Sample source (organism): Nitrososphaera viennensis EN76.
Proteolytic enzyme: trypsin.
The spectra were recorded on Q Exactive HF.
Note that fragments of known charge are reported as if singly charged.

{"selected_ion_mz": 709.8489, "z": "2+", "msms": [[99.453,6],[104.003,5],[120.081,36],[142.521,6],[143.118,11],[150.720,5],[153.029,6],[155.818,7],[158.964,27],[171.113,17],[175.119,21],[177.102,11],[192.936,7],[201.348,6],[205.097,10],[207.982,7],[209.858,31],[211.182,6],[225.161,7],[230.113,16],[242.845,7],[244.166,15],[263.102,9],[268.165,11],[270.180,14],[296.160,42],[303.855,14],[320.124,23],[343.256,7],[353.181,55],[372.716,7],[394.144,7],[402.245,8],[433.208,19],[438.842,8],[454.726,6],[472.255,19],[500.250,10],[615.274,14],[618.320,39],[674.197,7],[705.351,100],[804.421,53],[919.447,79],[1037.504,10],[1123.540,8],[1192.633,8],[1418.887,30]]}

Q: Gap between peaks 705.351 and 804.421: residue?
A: With a residue mass of 99.068, valine (V) matches the gap of 99.070.

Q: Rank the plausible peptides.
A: [Gln->pyro-Glu]-QALGFDVSSEQVR
Confidence: confident, 99%

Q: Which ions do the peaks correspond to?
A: 120.081 = immonium F, 143.118 = int. LG-CO, 171.113 = int. LG, 175.119 = y1, 177.102 = int. GF-CO, 205.097 = int. GF, 263.102 = int. FD, 268.165 = a3, 296.160 = b3, 320.124 = int. GFD, 353.181 = b4, 402.245 = y3, 433.208 = int. LGFD, 472.255 = a5, 500.250 = b5, 615.274 = b6, 618.320 = y5, 705.351 = y6, 804.421 = y7, 919.447 = y8, 1123.540 = y10

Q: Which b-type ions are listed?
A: b3, b4, b5 and b6.